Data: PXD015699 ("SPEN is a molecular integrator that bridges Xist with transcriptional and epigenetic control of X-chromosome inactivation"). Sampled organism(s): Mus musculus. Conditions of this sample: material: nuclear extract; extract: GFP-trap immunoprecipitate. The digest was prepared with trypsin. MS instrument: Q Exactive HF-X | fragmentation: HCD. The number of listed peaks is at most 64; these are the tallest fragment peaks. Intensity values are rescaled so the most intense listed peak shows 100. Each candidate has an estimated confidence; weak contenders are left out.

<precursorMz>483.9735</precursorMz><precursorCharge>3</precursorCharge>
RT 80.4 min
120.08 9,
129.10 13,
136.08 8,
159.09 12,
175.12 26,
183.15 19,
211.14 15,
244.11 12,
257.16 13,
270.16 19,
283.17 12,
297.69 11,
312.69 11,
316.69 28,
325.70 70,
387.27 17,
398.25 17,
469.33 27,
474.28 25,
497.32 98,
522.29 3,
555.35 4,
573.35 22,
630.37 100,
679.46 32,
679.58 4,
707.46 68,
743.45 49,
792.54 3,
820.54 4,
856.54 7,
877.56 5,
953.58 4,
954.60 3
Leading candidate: RLAGVPLIGWVLR (0.99)
Formula: C69H116N20O14
Monoisotopic mass: 1448.8980 Da
Mass error: +0.5 ppm
Share of listed intensity explained: 71%
Backbone bonds with an ion: 8 of 12
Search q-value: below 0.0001
Taxon: Mus musculus
Order taken from the database: R1-G4, V11-L12
Matched peaks: imm(W) = 159.09, y1 = 175.12, int(PL-CO) = 183.15, int(PL) = 211.14, int(GW) = 244.11, b6^2 = 297.69, y3 = 387.27, b4 = 398.25, a5 = 469.33, b5 = 497.32, y4 = 573.35, y5 = 630.37, a7 = 679.46, b7 = 707.46, y6 = 743.45, a8 = 792.54, b8 = 820.54, y7 = 856.54, b9 = 877.56